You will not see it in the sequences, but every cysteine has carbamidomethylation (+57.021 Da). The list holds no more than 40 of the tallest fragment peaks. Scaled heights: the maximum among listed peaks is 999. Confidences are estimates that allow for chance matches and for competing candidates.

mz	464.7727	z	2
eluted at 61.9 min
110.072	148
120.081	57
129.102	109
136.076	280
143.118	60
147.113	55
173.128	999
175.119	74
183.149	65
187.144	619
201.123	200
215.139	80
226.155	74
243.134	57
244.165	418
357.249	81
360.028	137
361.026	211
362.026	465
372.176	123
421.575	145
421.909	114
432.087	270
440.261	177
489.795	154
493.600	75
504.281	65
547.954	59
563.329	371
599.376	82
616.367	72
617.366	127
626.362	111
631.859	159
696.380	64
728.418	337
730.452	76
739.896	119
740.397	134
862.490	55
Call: TVELELPK
Posterior probability: 0.99
Chemical formula: C42H73N9O14
Calculated monoisotopic mass: 927.5277 Da
Bonds covered: 5 of 7
Species: Phaffia rhodozyma
Measured neutral mass: 927.531 Da
Annotated peaks:
110.072	148 ?
120.081	57 ?
129.102	109 y1-H2O
136.076	280 ?
143.118	60 ?
147.113	55 y1
173.128	999 a2
175.119	74 ?
183.149	65 ?
187.144	619 ?
201.123	200 b2
215.139	80 ?
226.155	74 y2-H2O
243.134	57 ?
244.165	418 y2
357.249	81 y3
360.028	137 ?
361.026	211 ?
362.026	465 ?
372.176	123 internal-ELE
421.575	145 ?
421.909	114 ?
432.087	270 ?
440.261	177 ?
489.795	154 ?
493.600	75 ?
504.281	65 ?
547.954	59 ?
563.329	371 ?
599.376	82 y5
616.367	72 ?
617.366	127 ?
626.362	111 ?
631.859	159 ?
696.380	64 ?
728.418	337 y6
730.452	76 ?
739.896	119 ?
740.397	134 ?
862.490	55 ?

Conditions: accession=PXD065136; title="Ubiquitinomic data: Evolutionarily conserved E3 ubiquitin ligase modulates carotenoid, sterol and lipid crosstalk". Species: Phaffia rhodozyma. Recorded for this sample: strain: CBS 6938; material: cells; time: 12 h culture; extract: K-ε-GG ubiquitin remnant peptide enrichment. Digestion was done with trypsin. Fragment spectra were generated by HCD and measured on Q Exactive HF-X.